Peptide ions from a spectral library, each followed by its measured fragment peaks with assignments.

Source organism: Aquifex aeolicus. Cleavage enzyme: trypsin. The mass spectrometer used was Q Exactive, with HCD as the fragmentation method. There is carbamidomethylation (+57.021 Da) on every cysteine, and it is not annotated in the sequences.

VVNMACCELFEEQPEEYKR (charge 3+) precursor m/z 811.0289
153.065 ... 2%,
170.092 ... 12%,
171.149 ... 89% <a2>,
175.119 ... 19% <y1>,
199.144 ... 40% <b2>,
214.119 ... 10% <internal VN>,
218.096 ... 13% <internal NM-CO>,
227.102 ... 3% <internal PE>,
232.076 ... 3% <internal AC>,
240.097 ... 3% <internal EQ-H2O>,
241.082 ... 3% <internal EE-H2O>,
246.091 ... 22% <internal NM>,
258.108 ... 3% <internal EQ>,
259.093 ... 3% <internal EE>,
277.118 ... 6% <internal FE>,
290.081 ... 7% <internal CE>,
299.141 ... 6%,
301.097 ... 3%,
303.214 ... 5% <y2>,
313.187 ... 47% <b3>,
317.128 ... 14% <internal NMA>,
321.069 ... 7% <internal CC>,
323.208 ... 3%,
327.133 ... 3%,
328.136 ... 3%,
345.159 ... 3% <internal VNM>,
359.103 ... 3%,
368.230 ... 4%,
390.204 ... 3% <internal ELF>,
392.106 ... 3% <internal ACC>,
399.168 ... 3%,
403.166 ... 7% <internal CEL>,
411.212 ... 13% <y6++>,
416.198 ... 5% <internal VNMA>,
430.141 ... 4%,
444.227 ... 3% <b4>,
450.111 ... 16% <internal CCE>,
466.282 ... 10% <y3>,
466.731 ... 4% <y7-NH3++>,
477.160 ... 3% <internal NMAC>,
515.267 ... 3% <b5>,
521.150 ... 6% <internal ACCE>,
563.194 ... 8% <internal CCEL>,
595.321 ... 10% <y4>,
606.239 ... 3%,
634.234 ... 4%,
677.821 ... 4% <y10++>,
678.318 ... 4% <y10++ 13C>,
701.360 ... 4%,
710.265 ... 3%,
724.369 ... 7% <y5>,
734.360 ... 4% <y11++>,
734.861 ... 4% <y11++ 13C>,
765.266 ... 3%,
766.236 ... 6%,
781.307 ... 5%,
798.885 ... 3% <y12++>,
799.385 ... 4% <y12++ 13C>,
804.397 ... 3% <y6-NH3>,
821.415 ... 100% <y6>,
862.297 ... 4%,
874.502 ... 6%,
878.896 ... 12% <y13++>,
910.336 ... 2%,
930.504 ... 4%,
931.483 ... 5%,
932.464 ... 7%,
949.475 ... 26% <y7>,
950.904 ... 4%,
958.911 ... 26% <y14++>,
964.378 ... 4% <b8>,
985.934 ... 4%,
986.421 ... 3%,
994.431 ... 30% <y15++>,
1002.558 ... 7%,
1026.388 ... 2%,
1059.950 ... 13% <y16++>,
1060.453 ... 20% <y16++ 13C>,
1061.475 ... 8%,
1064.940 ... 4%,
1077.451 ... 4% <b9>,
1078.515 ... 30% <y8>,
1080.513 ... 4%,
1108.467 ... 8% <y17-NH3++>,
1116.973 ... 30% <y17++>,
1166.499 ... 3% <y18++>,
1167.010 ... 5% <y18++ 13C>,
1167.494 ... 5%,
1189.548 ... 5% <y9-H2O>,
1207.559 ... 37% <y9>,
1284.471 ... 3%,
1337.602 ... 4% <y10-NH3>,
1354.628 ... 44% <y10>,
1467.714 ... 21% <y11>,
1596.744 ... 9% <y12>,
1756.786 ... 7% <y13>,
1916.786 ... 4%,
1917.819 ... 5%,
1987.860 ... 3% <y15>,
1988.815 ... 3%
Conf.: 99%

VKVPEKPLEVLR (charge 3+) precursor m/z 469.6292
155.081 ... 2%,
157.096 ... 2%,
169.133 ... 4% <internal VP-CO>,
171.112 ... 2%,
175.119 ... 11% <y1>,
181.060 ... 2%,
183.113 ... 3%,
183.149 ... 11%,
185.164 ... 3%,
197.128 ... 6% <internal VP>,
199.071 ... 2%,
199.108 ... 15% <internal PE-CO>,
199.180 ... 7%,
201.122 ... 4% <internal EV-CO>,
204.134 ... 2% <b4-NH3++>,
207.112 ... 3%,
210.160 ... 3% <b2-H2O>,
211.144 ... 7% <b2-NH3>,
212.103 ... 2%,
217.082 ... 12%,
219.148 ... 2%,
227.102 ... 25% <internal PE>,
227.138 ... 3%,
228.135 ... 3%,
228.171 ... 27% <b2>,
229.118 ... 2% <internal EV>,
238.155 ... 2%,
240.134 ... 13% <internal EK-H2O>,
241.133 ... 2%,
244.166 ... 2%,
245.077 ... 19%,
247.108 ... 3%,
256.166 ... 23%,
258.144 ... 4% <internal EK>,
260.197 ... 3%,
268.130 ... 2%,
288.202 ... 3% <y2>,
301.187 ... 17%,
309.229 ... 6% <b3-H2O>,
310.211 ... 2% <b3-NH3>,
311.173 ... 2%,
322.187 ... 4%,
326.171 ... 4% <internal VPE>,
327.239 ... 17% <b3>,
337.187 ... 2% <internal PEK-H2O>,
344.146 ... 4%,
351.167 ... 3%,
355.197 ... 21% <internal PEK>,
356.685 ... 16%,
360.886 ... 3% <y9+++>,
363.729 ... 7% <y6++>,
369.177 ... 2%,
379.209 ... 3%,
387.270 ... 7% <y3>,
402.235 ... 4%,
413.227 ... 4%,
415.161 ... 3%,
421.257 ... 2%,
427.775 ... 17% <y7++>,
431.267 ... 2%,
434.240 ... 2%,
436.602 ... 2%,
436.936 ... 3%,
454.267 ... 5% <internal KVPE>,
480.255 ... 13%,
492.297 ... 3% <y8++>,
516.318 ... 9% <y4>,
522.305 ... 9%,
522.814 ... 2%,
540.824 ... 82% <y9++>,
543.222 ... 2%,
558.325 ... 5%,
561.230 ... 3%,
565.333 ... 2% <internal PEKPL>,
575.308 ... 3%,
580.266 ... 2%,
581.352 ... 2% <y10-H2O++>,
582.363 ... 2%,
590.358 ... 27% <y10++>,
593.341 ... 15%,
622.326 ... 3%,
629.388 ... 11%,
630.378 ... 4%,
646.342 ... 2%,
654.402 ... 2% <y11++>,
660.301 ... 2%,
679.337 ... 3%,
680.412 ... 2%,
691.381 ... 2%,
692.408 ... 10%,
694.384 ... 3%,
695.367 ... 2%,
712.362 ... 10%,
726.450 ... 100% <y6>,
770.420 ... 2%,
793.448 ... 2%,
827.440 ... 2%,
854.548 ... 17% <y7>,
983.590 ... 15% <y8>,
1080.639 ... 9% <y9>
Conf.: 99%

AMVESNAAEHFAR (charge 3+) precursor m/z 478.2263
156.076 ... 8%,
158.100 ... 4%,
169.097 ... 7%,
169.133 ... 3%,
171.076 ... 3%,
175.090 ... 100% <a2>,
175.119 ... 19% <y1>,
183.112 ... 5%,
183.149 ... 23%,
185.164 ... 3%,
186.087 ... 4% <internal NA>,
189.086 ... 4% <internal ES-CO>,
193.097 ... 29%,
199.070 ... 4% <internal ES-H2O>,
201.123 ... 42% <internal VE-CO>,
202.082 ... 15% <internal SN>,
203.085 ... 59% <b2>,
203.120 ... 18% <internal MV-CO>,
211.144 ... 15%,
215.138 ... 6%,
217.081 ... 4% <internal ES>,
221.092 ... 11%,
229.118 ... 33% <internal VE>,
231.115 ... 8% <internal MV>,
246.156 ... 11% <y2>,
249.123 ... 3%,
257.126 ... 5% <internal NAA>,
265.645 ... 6% <y4++>,
273.119 ... 10% <internal SNA>,
279.097 ... 3%,
299.137 ... 3%,
302.152 ... 5% <b3>,
303.177 ... 5%,
304.161 ... 5%,
309.671 ... 13%,
313.114 ... 12% <internal ESN-H2O>,
315.202 ... 5%,
316.150 ... 4% <internal VES>,
327.132 ... 3%,
331.125 ... 4% <internal ESN>,
336.119 ... 4%,
344.157 ... 4% <internal SNAA>,
365.686 ... 8% <y6++>,
372.698 ... 12%,
378.186 ... 4%,
384.151 ... 10%,
393.224 ... 23% <y3>,
401.204 ... 11% <y7++>,
402.162 ... 5% <internal ESNA>,
421.224 ... 54%,
441.196 ... 3%,
442.255 ... 3%,
449.712 ... 4% <y8-NH3++>,
450.251 ... 8%,
455.189 ... 3%,
458.225 ... 14% <y8++>,
463.712 ... 3%,
470.297 ... 3%,
487.193 ... 12%,
493.228 ... 11% <y9-NH3++>,
501.740 ... 45% <y9++>,
504.188 ... 4%,
507.227 ... 4%,
521.281 ... 10%,
530.283 ... 38% <y4>,
534.251 ... 7%,
548.253 ... 4%,
548.748 ... 8%,
557.257 ... 34% <y10-H2O++>,
566.262 ... 37% <y10++>,
571.750 ... 4%,
575.227 ... 5%,
597.786 ... 3%,
600.334 ... 4%,
606.793 ... 4% <y11-H2O++>,
607.285 ... 5% <y11-NH3++>,
615.797 ... 25% <y11++>,
618.335 ... 36%,
641.318 ... 4% <y5-H2O>,
647.334 ... 5%,
653.262 ... 3%,
659.325 ... 38% <y5>,
687.371 ... 5%,
715.438 ... 10%,
728.441 ... 5%,
730.362 ... 54% <y6>,
733.364 ... 6%,
734.366 ... 6%,
740.352 ... 5%,
744.281 ... 4%,
744.388 ... 88%,
745.267 ... 3%,
786.441 ... 4%,
801.399 ... 34% <y7>,
828.517 ... 8%,
842.436 ... 3%,
915.442 ... 20% <y8>,
985.449 ... 6% <y9-NH3>,
1002.474 ... 44% <y9>,
1131.509 ... 11% <y10>
Conf.: 99%